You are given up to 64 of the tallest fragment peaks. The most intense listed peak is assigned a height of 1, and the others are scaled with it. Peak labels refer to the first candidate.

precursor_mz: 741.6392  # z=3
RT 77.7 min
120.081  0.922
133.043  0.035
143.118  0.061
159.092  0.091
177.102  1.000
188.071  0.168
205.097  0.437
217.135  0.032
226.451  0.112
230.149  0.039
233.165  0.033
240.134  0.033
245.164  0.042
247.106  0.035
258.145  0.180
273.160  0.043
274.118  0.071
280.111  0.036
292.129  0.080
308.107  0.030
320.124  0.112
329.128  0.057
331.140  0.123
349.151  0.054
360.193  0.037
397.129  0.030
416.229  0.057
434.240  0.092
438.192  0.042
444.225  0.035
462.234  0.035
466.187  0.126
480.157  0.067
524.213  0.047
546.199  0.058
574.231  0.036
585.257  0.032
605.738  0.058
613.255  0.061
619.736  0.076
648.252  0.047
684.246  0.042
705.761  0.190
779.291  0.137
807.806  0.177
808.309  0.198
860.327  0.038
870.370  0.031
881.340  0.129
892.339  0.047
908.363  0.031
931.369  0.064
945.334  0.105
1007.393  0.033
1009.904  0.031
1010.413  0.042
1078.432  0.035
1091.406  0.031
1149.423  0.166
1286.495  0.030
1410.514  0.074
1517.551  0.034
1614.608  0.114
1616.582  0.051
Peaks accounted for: y2 +DW at 320.124; y4 +FG at 524.213; y5 +C(+57.02) at 684.246; y7 +HA at 892.339; y9 +PC(+57.02) at 1149.423; y10 +H at 1286.495; y12 +AC(+57.02) at 1517.551; y13 +P at 1614.608; y13^2 at 807.806; y14^2 +F at 881.340; b2 +GF at 205.097; b3 +S at 292.129; b4 +G at 349.151; b5 +I at 462.234; b18^2 at 1009.904; b3-H2O at 274.118; b4-H2O at 331.140; b5-H2O at 444.225; a2 at 177.102; a5 at 434.240; internal SGI-H2O at 240.134; internal SGI at 258.145; internal C(+57.02)F-CO at 280.111; internal C(+57.02)F at 308.107; internal PAC(+57.02) at 329.128; internal PAC(+57.02)H at 466.187; internal C(+57.02)FGD at 480.157; imm(F) at 120.081; imm(C(cam)) at 133.043; imm(W) at 159.092; y13^2+i at 808.309; b18^2+i at 1010.413
Peptide call: GFSGIFPAC(+57.02)HPC(+57.02)HAC(+57.02)FGDW
Confidence in the match: 99%
Next best: none close
Mods: carbamidomethylation on C9, carbamidomethylation on C12 and carbamidomethylation on C15
Elemental formula: C100H131N27O26S3
Theoretical neutral mass: 2221.8921 Da
Explained intensity: 71%
Bond coverage: 13 of 18
Measured neutral mass: 2221.896 Da
Stretches of unproven order: G1-F2, A8-C9, P11-C12, H13-A14, F16-G17

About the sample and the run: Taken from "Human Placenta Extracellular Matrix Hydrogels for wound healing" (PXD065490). Organism(s): Homo sapiens. Placental ECM proteins extracted, trypsin digested, C18 desalted; label-free reverse-phase nanoLC (Vanquish Neo) on Orbitrap Exploris 480 with FAIMS Pro. Digestion was done with trypsin. The instrument used was Orbitrap Exploris 480.